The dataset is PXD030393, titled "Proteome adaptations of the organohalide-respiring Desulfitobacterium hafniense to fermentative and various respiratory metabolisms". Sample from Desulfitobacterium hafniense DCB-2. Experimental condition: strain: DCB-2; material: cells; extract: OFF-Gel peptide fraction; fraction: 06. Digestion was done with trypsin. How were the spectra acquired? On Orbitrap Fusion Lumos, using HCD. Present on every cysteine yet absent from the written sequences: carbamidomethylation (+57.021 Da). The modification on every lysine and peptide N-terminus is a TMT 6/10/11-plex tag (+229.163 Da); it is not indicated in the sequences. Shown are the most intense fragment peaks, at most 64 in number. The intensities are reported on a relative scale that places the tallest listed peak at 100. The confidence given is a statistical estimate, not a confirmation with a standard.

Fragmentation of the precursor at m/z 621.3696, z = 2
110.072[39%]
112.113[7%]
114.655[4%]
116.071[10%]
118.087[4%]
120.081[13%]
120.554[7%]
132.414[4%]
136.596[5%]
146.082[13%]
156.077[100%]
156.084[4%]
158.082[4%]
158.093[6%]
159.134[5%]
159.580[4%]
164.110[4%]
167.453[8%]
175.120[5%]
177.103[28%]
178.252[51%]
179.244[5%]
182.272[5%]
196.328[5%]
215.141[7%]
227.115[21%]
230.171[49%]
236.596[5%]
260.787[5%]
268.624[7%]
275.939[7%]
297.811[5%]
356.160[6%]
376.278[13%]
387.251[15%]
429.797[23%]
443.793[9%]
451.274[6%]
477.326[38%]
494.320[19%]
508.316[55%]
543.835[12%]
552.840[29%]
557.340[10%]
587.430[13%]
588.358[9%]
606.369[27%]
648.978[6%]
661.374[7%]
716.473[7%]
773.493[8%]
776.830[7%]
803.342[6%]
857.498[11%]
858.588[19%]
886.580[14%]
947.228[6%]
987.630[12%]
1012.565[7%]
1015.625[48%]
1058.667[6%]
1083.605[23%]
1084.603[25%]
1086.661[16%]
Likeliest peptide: KEGLEAH, probability 98%
Modifications: only the fixed ones
Molecular formula: C49[13C]8H94N12[15N]2O16
Calculated mass: 1240.7181 Da
Explained intensity: 45%
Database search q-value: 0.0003
Precursor neutral mass: 1240.725 Da
Termini: one end was not made by the enzyme
Order not shown by the fragments: none
Assigned peaks: 110.072 imm. H | 156.077 y1 | 227.115 y2 | 230.171 tag ion | 356.160 y3 | 443.793 b4^2 | 508.316 b5^2 | 543.835 b6^2 | 587.430 b1 | 716.473 b2 | 773.493 b3 | 858.588 a4 | 886.580 b4 | 987.630 a5 | 1015.625 b5 | 1058.667 a6 | 1086.661 b6